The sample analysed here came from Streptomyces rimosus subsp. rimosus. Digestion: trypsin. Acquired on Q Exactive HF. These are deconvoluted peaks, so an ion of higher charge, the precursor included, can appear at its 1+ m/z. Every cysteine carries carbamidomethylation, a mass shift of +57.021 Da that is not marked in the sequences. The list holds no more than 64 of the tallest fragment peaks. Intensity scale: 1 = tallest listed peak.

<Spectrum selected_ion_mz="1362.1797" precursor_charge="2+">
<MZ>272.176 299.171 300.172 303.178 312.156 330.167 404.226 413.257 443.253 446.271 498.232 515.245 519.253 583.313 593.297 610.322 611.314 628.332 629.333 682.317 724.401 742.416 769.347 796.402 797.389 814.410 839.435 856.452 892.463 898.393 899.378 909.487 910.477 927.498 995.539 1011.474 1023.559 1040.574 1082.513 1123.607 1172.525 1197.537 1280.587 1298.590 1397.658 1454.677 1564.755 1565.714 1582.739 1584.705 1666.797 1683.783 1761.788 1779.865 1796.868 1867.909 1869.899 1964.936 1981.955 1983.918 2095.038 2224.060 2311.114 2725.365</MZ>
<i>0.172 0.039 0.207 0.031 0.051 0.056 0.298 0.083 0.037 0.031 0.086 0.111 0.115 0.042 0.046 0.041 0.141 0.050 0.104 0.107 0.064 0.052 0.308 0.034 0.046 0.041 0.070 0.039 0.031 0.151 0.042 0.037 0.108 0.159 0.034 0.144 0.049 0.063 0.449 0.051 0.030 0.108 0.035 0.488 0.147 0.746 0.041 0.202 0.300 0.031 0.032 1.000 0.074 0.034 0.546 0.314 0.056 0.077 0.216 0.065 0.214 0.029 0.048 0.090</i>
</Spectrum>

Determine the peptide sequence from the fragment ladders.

For precursor m/z 1362.1797 and charge 2+: neutral mass 2722.345 Da.

y series, read from the C-terminus, beginning at water plus a proton (19.018):
y2 303.178: +284.160 = a gap that could be Q + R
y3 404.226: +101.048 = T
y4 519.253: +115.027 = D
y5 682.317: +163.064 = Y
y6 769.347: +87.030 = S
y7 898.393: +129.046 = E
y8 1011.474: +113.081 = L/I
y9 1082.513: +71.039 = A
y10 1197.537: +115.024 = D
y11 1298.590: +101.053 = T
y12 1397.658: +99.068 = V
y13 1454.677: +57.019 = G
y14 1582.739: +128.062 = Q
y15 1683.783: +101.044 = T
y16 1796.868: +113.085 = L/I
y17 1867.909: +71.041 = A
y18 1981.955: +114.046 = N
y19 2095.038: +113.083 = L/I
y21 2311.114: +216.076 = a gap that could be D + T, or E + S
Last y -> MH+ (whole peptide): 412.24 = a gap (residues unknown)

b-ion ladder, read starting at the N-terminus, from a single proton (1.007):
b2 300.172: +299.165 = a gap that could be L/I + W
b3 413.257: +113.085 = L/I
b5 629.333: +216.076 = a gap that could be D + T, or E + S
b6 742.416: +113.083 = L/I
b7 856.452: +114.036 = N
b8 927.498: +71.046 = A
b9 1040.574: +113.076 = L/I

Sequence with mass gaps: (299.165 Da)L(216.076 Da)LNALTQGVTDALESYDT(284.160 Da). I and L are not distinguished.

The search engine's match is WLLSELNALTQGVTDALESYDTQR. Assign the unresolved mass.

The gap of 299.165 is WL, calculated 299.163.
The gap of 216.076 is SE, calculated 216.075.
The gap of 284.160 is QR, calculated 284.160.
The peptide's calculated mass is 2722.345 Da.

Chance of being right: 99%
Labelled peaks: a(2)+ 272.176; internal LNA 299.171; b(2)+ 300.172; y(2)+ 303.178; internal LSE-H2O 312.156; internal LSE 330.167; y(3)+ 404.226; b(3)+ 413.257; internal LLSE 443.253; y(4)+ 519.253; b(5)-H2O+ 611.314; b(5)+ 629.333; y(5)+ 682.317; b(6)-H2O+ 724.401; b(6)+ 742.416; y(6)+ 769.347; b(7)-NH3+ 839.435; b(7)+ 856.452; y(7)+ 898.393; b(8)-H2O+ 909.487; b(8)-NH3+ 910.477; b(8)+ 927.498; y(8)+ 1011.474; b(9)-NH3+ 1023.559; b(9)+ 1040.574; y(9)+ 1082.513; b(10)-H2O+ 1123.607; y(10)+ 1197.537; y(11)-H2O+ 1280.587; y(11)+ 1298.590; y(12)+ 1397.658; y(13)+ 1454.677; y(14)-NH3+ 1565.714; y(14)+ 1582.739; y(15)+ 1683.783; y(16)+ 1796.868; y(17)+ 1867.909; y(18)-NH3+ 1964.936; y(18)+ 1981.955; y(19)+ 2095.038; y(20)+ 2224.060; y(21)+ 2311.114